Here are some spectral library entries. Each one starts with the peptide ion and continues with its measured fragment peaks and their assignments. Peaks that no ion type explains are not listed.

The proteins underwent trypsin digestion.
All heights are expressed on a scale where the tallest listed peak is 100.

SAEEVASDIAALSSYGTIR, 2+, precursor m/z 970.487
136.076 (12) (immonium Y)
159.078 (20) (b(2))
259.093 (20) (internal EE)
417.162 (35) (b(4))
446.277 (9) (y(4))
488.238 (10) (a(5))
498.218 (12) (b(5)-H2O)
516.229 (19) (b(5))
587.266 (13) (b(6))
609.333 (9) (y(5))
625.319 (15) (y(12)-NH3(2+))
696.367 (23) (y(6))
771.315 (10) (b(8)-H2O)
783.400 (56) (y(7))
789.325 (15) (b(8))
896.485 (44) (y(8))
967.523 (64) (y(9))
1020.538 (8) (y(10)-H2O)
1038.555 (100) (y(10))
1133.619 (28) (y(11)-H2O)
1151.644 (44) (y(11))
1266.671 (39) (y(12))
1353.700 (80) (y(13))
1406.722 (8) (y(14)-H2O)
1424.738 (100) (y(14))
1523.803 (19) (y(15))
Certainty: secure, 99%

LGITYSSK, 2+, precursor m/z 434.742
136.076 (100) (immonium Y)
147.111 (18) (y(1))
321.178 (11) (y(3))
484.245 (8) (y(4))
585.289 (20) (y(5))
698.375 (8) (y(6))
755.392 (37) (y(7))
Certainty: secure, 99%

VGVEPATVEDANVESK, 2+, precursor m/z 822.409
129.101 (34) (a(2))
157.098 (10) (b(2))
201.123 (4) (internal TV)
234.145 (7) (y(2))
256.166 (18) (b(3))
286.140 (9) (internal GVE)
345.178 (4) (y(3)-H2O)
357.215 (9) (a(4))
363.188 (7) (y(3))
369.217 (2) (internal PATV)
385.209 (10) (b(4))
498.260 (3) (internal PATVE)
576.300 (4) (y(5))
613.282 (3) (internal PATVED)
647.336 (10) (y(6))
762.364 (13) (y(7))
873.394 (3) (y(8)-H2O)
891.406 (28) (y(8))
990.475 (18) (y(9))
1073.521 (2) (y(10)-H2O)
1091.522 (23) (y(10))
1162.561 (13) (y(11))
1241.603 (11) (y(12)-H2O)
1259.613 (100) (y(12))
1370.648 (4) (y(13)-H2O)
1388.655 (4) (y(13))
Certainty: secure, 99%

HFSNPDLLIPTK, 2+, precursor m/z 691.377
110.071 (59) (immonium H)
120.079 (10) (immonium F)
129.101 (98) (y(1)-H2O)
147.111 (29) (y(1))
248.161 (20) (y(2))
257.140 (37) (a(2))
285.135 (41) (b(2))
345.214 (100) (y(3))
372.167 (4) (b(3))
439.254 (8) (internal PDLL)
468.197 (5) (b(4)-H2O)
486.210 (12) (b(4))
698.289 (22) (b(6))
783.379 (6) (a(7))
793.362 (6) (b(7)-H2O)
811.374 (35) (b(7))
906.446 (11) (b(8)-H2O)
924.459 (57) (b(8))
1009.554 (11) (a(9))
1019.531 (9) (b(9)-H2O)
1037.542 (37) (b(9))
1097.622 (18) (y(10))
1244.693 (9) (y(11))
Certainty: secure, 99%

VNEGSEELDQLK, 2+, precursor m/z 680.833
102.055 (7) (immonium E)
129.101 (42) (y(1)-H2O)
214.119 (53) (b(2))
216.096 (14) (internal NE-CO)
242.185 (5) (y(2)-H2O)
244.095 (26) (internal NE)
260.197 (10) (y(2))
326.136 (8) (b(3)-NH3)
343.163 (9) (b(3))
346.124 (3) (internal SEE)
357.177 (6) (internal LDQ)
383.155 (5) (b(4)-NH3)
503.282 (28) (y(4))
616.362 (30) (y(5))
745.410 (34) (y(6))
856.448 (11) (y(7)-H2O)
874.454 (34) (y(7))
943.473 (4) (y(8)-H2O)
961.483 (40) (y(8))
1018.505 (100) (y(9))
1129.536 (19) (y(10)-H2O)
1147.548 (70) (y(10))
1243.584 (3) (y(11)-H2O)
1244.566 (9) (y(11)-NH3)
1261.591 (16) (y(11))
Certainty: secure, 99%

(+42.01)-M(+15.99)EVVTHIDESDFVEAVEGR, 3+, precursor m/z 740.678
102.055 (18) (immonium E)
110.071 (17) (immonium H)
120.081 (100) (immonium F)
175.119 (16) (y(1))
190.053 (49) (b(1))
232.141 (19) (y(2))
300.155 (13) (internal VEA)
361.185 (15) (y(3))
460.253 (20) (y(4))
531.290 (49) (y(5))
660.331 (96) (y(6))
906.472 (20) (y(8))
1250.562 (12) (b(11)-CH4SO)
1314.544 (50) (b(11))
1352.605 (14) (y(12))
1461.642 (14) (b(12))
Certainty: secure, 99%